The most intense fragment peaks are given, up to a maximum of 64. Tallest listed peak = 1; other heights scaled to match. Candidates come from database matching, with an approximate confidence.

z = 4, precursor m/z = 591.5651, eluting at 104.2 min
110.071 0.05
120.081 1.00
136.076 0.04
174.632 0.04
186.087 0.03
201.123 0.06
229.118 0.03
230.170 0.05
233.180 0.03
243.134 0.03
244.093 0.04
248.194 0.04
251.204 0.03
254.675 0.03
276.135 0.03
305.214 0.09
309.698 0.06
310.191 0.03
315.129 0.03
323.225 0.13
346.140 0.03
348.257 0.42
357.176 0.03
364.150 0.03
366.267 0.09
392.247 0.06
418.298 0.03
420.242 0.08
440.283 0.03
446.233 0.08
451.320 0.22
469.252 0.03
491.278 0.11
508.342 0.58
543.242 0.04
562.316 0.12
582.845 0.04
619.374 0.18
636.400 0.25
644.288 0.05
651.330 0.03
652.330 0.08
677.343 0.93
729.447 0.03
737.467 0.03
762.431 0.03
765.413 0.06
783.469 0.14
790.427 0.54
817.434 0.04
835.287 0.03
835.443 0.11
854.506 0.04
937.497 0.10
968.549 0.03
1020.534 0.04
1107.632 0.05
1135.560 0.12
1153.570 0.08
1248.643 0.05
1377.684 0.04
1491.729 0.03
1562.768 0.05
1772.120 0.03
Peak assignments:
- 451.320: y1 +K[TMTpro]
- 508.342: y2 +G
- 254.675: y2^2
- 636.400: y3 +Q
- 783.469: y4 +F
- 854.506: y5 +A
- 968.549: y6 +N
- 420.242: b1 +[TMTpro]-D
- 491.278: b2 +A
- 562.316: b3 +A
- 677.343: b4 +D
- 790.427: b5 +L
- 937.497: b6 +F
- 1153.570: b8 +TD
- 619.374: y3-NH3
- 310.191: y3-NH3^2
- 835.443: y12-NH3^2
- 1020.534: b7-H2O
- 1135.560: b8-H2O
- 1248.643: b9-H2O
- 1377.684: b10-H2O
- 1491.729: b11-H2O
- 1562.768: b12-H2O
- 392.247: a1
- 762.431: a5
- 186.087: int NA
- 201.123: int DL-CO
- 229.118: int DL
- 243.134: int LE
- 244.093: int EN
- 276.135: int FQ
- 315.129: int ENA
- 346.140: int FTD-H2O
- 357.176: int LEN
- 364.150: int FTD
- 120.081: F immonium
- 305.214: tag ion
First choice: [TMTpro]-DAADLFTDLENAFQGK[TMTpro]
How sure: 99%
Modified residues: a TMTpro tag on the N-terminus and a TMTpro tag on K16
Elemental formula: C93[13C]14H165N21[15N]4O34
Error: +0.5 ppm
Intensity explained: 77%
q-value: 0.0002
Species: Rattus norvegicus
Measured neutral mass: 2362.231 Da

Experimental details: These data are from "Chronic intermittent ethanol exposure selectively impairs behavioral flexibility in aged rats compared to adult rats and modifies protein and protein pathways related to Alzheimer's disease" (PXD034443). Origin (species): Rattus norvegicus. Sample conditions: material: hippocampus; time: aged (70 weeks old at start); tmt mix: ethanol gavage and water gavage rats; fraction: 1. Proteins were proteolysed with trypsin. The peptides were measured on Q Exactive HF.